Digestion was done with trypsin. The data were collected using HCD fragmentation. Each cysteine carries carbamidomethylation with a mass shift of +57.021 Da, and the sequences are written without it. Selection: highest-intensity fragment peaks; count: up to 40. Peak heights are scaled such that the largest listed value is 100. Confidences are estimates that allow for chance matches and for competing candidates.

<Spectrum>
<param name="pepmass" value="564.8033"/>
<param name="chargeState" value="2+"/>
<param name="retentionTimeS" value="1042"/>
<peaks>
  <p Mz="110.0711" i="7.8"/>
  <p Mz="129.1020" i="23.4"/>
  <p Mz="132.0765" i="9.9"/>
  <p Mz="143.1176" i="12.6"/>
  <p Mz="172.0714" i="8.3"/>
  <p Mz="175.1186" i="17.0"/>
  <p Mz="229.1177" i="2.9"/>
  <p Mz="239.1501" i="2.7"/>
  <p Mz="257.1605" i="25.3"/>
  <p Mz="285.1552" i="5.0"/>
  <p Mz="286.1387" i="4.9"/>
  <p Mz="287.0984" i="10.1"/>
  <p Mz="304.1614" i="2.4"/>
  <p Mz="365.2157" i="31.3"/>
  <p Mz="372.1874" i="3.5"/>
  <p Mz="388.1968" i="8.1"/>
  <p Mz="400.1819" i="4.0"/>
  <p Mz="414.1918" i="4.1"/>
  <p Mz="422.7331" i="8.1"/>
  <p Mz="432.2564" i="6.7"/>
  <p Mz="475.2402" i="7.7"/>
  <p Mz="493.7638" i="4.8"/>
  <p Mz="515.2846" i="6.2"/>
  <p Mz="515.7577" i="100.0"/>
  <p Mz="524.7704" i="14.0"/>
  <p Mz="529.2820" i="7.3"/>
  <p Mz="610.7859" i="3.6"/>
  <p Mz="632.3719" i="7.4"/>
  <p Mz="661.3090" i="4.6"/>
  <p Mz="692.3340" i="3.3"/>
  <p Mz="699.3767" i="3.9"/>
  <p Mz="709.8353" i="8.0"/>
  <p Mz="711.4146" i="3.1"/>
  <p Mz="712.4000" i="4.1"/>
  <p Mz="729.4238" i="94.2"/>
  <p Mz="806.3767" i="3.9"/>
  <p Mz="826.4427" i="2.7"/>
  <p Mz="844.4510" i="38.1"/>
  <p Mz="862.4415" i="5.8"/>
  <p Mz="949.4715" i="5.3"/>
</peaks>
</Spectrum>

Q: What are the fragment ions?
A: 175.1186: y(1), 304.1614: y(2), 432.2564: y(3), 632.3719: y(5), 729.4238: y(6), 365.2157: y(6)²⁺, 844.4510: y(7), 422.7331: y(7)²⁺, 172.0714: b(3), 285.1552: b(4), 400.1819: b(5), 711.4146: y(6)-H2O, 712.4000: y(6)-NH3, 826.4427: y(7)-H2O, 257.1605: a(4), 372.1874: a(5), 229.1177: int ID, 286.1387: int GID

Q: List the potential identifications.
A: GGGIDPTVKER [near certain, 99%]

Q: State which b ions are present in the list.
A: b3, b4 and b5.

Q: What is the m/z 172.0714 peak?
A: The ion b(3) accounts for m/z 172.0714: the first 3 residues (GGG), charge 1+.

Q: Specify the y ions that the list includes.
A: y1, y2, y3, y5, y6 and y7.